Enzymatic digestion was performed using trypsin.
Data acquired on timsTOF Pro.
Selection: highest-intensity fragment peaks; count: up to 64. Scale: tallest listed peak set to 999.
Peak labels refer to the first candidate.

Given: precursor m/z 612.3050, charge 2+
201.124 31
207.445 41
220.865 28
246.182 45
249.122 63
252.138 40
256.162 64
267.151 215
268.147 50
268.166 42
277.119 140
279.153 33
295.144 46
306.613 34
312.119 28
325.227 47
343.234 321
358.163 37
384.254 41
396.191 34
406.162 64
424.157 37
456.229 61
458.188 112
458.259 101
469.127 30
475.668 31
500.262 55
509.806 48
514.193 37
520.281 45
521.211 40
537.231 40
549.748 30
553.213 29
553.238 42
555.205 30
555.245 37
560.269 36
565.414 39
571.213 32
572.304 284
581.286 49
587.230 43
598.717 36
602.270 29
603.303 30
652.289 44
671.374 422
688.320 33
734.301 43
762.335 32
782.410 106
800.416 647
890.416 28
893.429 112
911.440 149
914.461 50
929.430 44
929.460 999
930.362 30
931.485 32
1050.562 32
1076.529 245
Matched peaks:
y2: 246.182
y3: 343.234
y4: 458.259
y5: 572.304
y6: 671.374
y7: 800.416
y8: 929.460
y9: 1076.529
b2: 295.144
y3-H2O: 325.227
y7-H2O: 782.410
y8-H2O: 911.440
y8-H2O 2+: 456.229
a2: 267.151
a3: 396.191
parent-H2O 2+: 603.303
internal FE-CO: 249.122
internal FE: 277.119
internal EEV: 358.163
internal FEE: 406.162
internal EVND: 458.188
Candidate: FFEEVNDPVK [almost certain]
Mods: none; Error: +6.9 ppm; Matched intensity: 71%; Cleavages seen: 8 of 9; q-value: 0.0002; Observed mass: 1222.595 Da